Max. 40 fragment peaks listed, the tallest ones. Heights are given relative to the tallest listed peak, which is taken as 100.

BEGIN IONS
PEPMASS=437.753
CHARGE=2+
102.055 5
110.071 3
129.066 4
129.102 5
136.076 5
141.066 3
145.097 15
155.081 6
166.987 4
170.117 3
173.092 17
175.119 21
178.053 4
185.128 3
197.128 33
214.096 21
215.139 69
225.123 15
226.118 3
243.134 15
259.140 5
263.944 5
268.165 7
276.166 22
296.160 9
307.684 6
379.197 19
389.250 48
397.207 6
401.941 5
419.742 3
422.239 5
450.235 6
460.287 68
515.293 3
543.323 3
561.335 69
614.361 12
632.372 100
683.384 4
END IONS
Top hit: ELATALTR
Est. probability: 0.99
Elemental formula: C37H67N11O13 | Theoretical neutral mass: 873.4920 Da | Bonds covered: 6 of 7 | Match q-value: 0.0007 | Precursor neutral mass: 873.491 Da | Residues whose order the peaks leave open: E1-L2
Fragment assignments: 175.119 y1; 276.166 y2; 389.250 y3; 460.287 y4; 561.335 y5; 632.372 y6; 243.134 b2; 259.140 y2-NH3; 543.323 y5-H2O; 614.361 y6-H2O; 307.684 y6-H2O(2+); 225.123 b2-H2O; 296.160 b3-H2O; 397.207 b4-H2O; 102.055 a1; 215.139 a2; 145.097 internal-AT-CO; 155.081 internal-AT-H2O; 173.092 internal-AT; 185.128 internal-LA

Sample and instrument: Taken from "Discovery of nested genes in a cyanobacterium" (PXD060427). Sample organism: Synechocystis sp. PCC 6803. Sample details: strain: PCC 6803 wild type; material: cells; genotype: wild type carrying rhamnose-inducible FLAG-tagged protein plasmid; medium: CD medium, high-density cultivation; time: 24 h after rhamnose induction; extract: anti-FLAG co-immunoprecipitation eluate. Digest: trypsin. Source instrument: Q Exactive HF. Fragment peaks have been charge-reduced to 1+ wherever their charge could be determined.